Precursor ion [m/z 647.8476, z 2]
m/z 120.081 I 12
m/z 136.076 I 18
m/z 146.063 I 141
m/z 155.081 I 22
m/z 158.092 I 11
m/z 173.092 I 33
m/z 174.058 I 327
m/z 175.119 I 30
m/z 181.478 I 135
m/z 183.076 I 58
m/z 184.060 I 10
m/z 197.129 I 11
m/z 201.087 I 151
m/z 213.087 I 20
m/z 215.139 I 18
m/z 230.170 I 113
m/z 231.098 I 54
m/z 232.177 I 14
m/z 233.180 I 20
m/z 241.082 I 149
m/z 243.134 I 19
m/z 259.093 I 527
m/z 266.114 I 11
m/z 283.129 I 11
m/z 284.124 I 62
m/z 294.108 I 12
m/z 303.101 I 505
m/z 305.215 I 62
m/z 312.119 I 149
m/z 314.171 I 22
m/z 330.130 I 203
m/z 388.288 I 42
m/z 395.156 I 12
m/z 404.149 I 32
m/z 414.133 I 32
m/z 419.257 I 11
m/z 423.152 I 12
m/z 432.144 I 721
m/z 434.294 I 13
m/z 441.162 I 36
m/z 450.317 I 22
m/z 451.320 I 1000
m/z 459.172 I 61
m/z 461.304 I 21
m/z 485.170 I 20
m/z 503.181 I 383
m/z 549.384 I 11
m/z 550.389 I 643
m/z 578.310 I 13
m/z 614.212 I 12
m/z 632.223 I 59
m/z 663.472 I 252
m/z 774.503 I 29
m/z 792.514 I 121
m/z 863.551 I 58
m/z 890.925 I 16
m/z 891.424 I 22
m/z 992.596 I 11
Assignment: [Acetyl]-MEEAELVK[TMTpro] (prob. 99%)
Molecular formula: C50[13C]7H96N10[15N]2O19S; Calculated monoisotopic mass: 1293.6811 Da; Mass error: -0.3 ppm; Explained intensity: 89%; Bond coverage: 7 of 7; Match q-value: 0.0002; Order not fixed by the main ion series: none
Matched peaks:
| m/z | ion |
|---|---|
| 146.063 | a1 |
| 173.092 | EA-CO internal |
| 174.058 | b1 |
| 183.076 | EA-H2O internal |
| 201.087 | EA internal |
| 215.139 | EL-CO internal |
| 231.098 | EE-CO internal |
| 241.082 | EE-H2O internal |
| 243.134 | EL internal |
| 259.093 | EE internal |
| 303.101 | b2 |
| 305.215 | whole tag |
| 312.119 | EEA-H2O internal |
| 314.171 | AEL internal |
| 330.130 | EEA internal |
| 404.149 | a3 |
| 414.133 | b3-H2O |
| 432.144 | b3 |
| 434.294 | y1-NH3 |
| 451.320 | y1 |
| 459.172 | EEAE internal |
| 485.170 | b4-H2O |
| 503.181 | b4 |
| 550.389 | y2 |
| 614.212 | b5-H2O |
| 632.223 | b5 |
| 663.472 | y3 |
| 774.503 | y4-H2O |
| 792.514 | y4 |
| 863.551 | y5 |
| 992.596 | y6 |

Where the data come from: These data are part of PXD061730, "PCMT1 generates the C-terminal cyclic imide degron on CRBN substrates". The study's record names Homo sapiens and Mus musculus. The study tests whether the enzyme PCMT1 forms the C-terminal cyclic imide degron recognised by cereblon (CRBN), and how PCMT1 and CRBN regulate substrates such as GLUL and PPA1. The deposited runs are high-pH fractions of one TMT-multiplexed proteome of hippocampus from wild-type and Crbn knockout mice, with 4 mice per genotype. Recorded for this sample: run type: fraction series; material: hippocampus; tmt channels: wild type and Crbn knockout mice (4 each); fraction: 4. The peptides come from proteins digested with trypsin. Fragmentation: HCD; instrument: Orbitrap Eclipse.